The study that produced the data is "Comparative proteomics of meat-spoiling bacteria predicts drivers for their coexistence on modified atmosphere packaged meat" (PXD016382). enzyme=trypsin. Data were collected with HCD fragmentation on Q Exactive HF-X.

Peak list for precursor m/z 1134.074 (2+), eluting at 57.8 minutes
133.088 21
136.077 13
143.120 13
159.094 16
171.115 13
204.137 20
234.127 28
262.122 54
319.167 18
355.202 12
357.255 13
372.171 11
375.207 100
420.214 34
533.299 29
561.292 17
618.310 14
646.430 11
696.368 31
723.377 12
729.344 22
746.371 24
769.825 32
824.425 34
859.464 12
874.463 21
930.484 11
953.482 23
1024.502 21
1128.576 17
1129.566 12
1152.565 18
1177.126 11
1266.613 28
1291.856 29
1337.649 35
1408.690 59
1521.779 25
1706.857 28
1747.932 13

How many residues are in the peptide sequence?
Residue count: 22.

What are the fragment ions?
immonium Y: 136.077
immonium W: 159.094
y2: 204.137
a2: 234.127
b2: 262.122
y3: 319.167
int WGGA: 372.171
b3: 375.207
y4: 420.214
y5: 533.299
b4: 561.292
b5: 618.310
y6: 696.368
b7-17: 729.344
b7: 746.371
y8: 824.425
b8: 859.464
y10: 1024.502
y11: 1152.565
y12: 1266.613
y13: 1337.649
y14: 1408.690
y15: 1521.779
y18: 1706.857

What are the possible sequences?
NFLWGGAIAANQAEGAYLTDGK, 99%

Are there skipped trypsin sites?
None were missed.

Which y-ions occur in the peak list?
y2, y3, y4, y5, y6, y8, y10, y11, y12, y13, y14, y15 and y18.

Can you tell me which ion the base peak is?
That's b3 at m/z 375.207, in other words the first 3 residues (NFL), charge 1+.

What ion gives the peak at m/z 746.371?
It is b7 at m/z 746.371: the first 7 residues (NFLWGGA), charge 1+.